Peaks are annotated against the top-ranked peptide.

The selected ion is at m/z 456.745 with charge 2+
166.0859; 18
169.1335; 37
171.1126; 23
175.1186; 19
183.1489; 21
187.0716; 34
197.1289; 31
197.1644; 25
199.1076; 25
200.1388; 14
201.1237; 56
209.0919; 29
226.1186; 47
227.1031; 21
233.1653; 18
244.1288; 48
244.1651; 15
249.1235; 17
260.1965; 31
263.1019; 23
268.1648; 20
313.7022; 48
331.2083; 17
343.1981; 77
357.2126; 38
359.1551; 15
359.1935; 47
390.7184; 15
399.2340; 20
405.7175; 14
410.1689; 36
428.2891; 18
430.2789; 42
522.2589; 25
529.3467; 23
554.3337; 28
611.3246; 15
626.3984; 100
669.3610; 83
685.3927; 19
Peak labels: y2+ +LK (260.1965), y4+ +FF (554.3337), y5+ +D (669.3610), y6++ +K (399.2340), b2+ +DK (244.1288), b3+ +D (359.1551), y6-NH3++ (390.7184), b2-H2O+ (226.1186), b2-NH3+ (227.1031), int(DFF) (410.1689)
Top hit: DKDFFLK
Reliability: 95%
Formula: C44H65N9O12 | Monoisotopic mass: 911.4753 Da | Cleavages seen: 4 of 6 | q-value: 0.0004 | Residues the ladder does not order: L6-K7

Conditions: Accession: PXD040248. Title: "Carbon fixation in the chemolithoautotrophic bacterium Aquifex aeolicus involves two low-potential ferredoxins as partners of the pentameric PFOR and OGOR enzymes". The sample under study is from Aquifex aeolicus. Experimental condition: strain: VF5; material: cells; medium: SME mineral medium with thiosulfate under H2/CO2; time: late exponential phase; extract: total protein extract (5% SDS), S-Trap digestion. The digest was prepared with trypsin. Instrument = Q Exactive; fragmentation = HCD.